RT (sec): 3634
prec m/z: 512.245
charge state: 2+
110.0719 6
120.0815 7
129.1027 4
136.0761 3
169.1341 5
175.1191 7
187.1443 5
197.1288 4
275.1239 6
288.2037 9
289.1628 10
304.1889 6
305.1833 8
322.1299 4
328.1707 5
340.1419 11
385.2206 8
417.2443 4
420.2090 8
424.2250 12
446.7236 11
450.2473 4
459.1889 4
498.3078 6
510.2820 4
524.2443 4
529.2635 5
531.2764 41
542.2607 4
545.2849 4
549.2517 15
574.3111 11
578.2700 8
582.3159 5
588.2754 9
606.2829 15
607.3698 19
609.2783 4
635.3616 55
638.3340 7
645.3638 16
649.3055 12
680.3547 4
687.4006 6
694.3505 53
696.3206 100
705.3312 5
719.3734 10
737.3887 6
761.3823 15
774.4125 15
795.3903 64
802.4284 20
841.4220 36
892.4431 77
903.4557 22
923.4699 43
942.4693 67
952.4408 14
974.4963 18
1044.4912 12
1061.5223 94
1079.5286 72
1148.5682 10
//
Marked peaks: 120.0815 [F immonium] | 129.1027 [y1-H2O] | 305.1833 [y3] | 328.1707 [b3] | 420.2090 [y4] | 446.7236 [y8++] | 549.2517 [y5] | 696.3206 [y6] | 795.3903 [y7] | 892.4431 [y8]
Call: MPVFEDTGK
P(correct): 99%
Molecular formula: C45H70N10O15S
Monoisotopic mass: 1022.4743 Da
Share of listed intensity explained: 26%
Bonds covered: 6 of 8
Organism: Toxoplasma gondii
Neutral mass: 1022.475 Da

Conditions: The study covers Homo sapiens and Toxoplasma gondii RH. The protease here was trypsin. For these measurements the instrument was Q Exactive HF.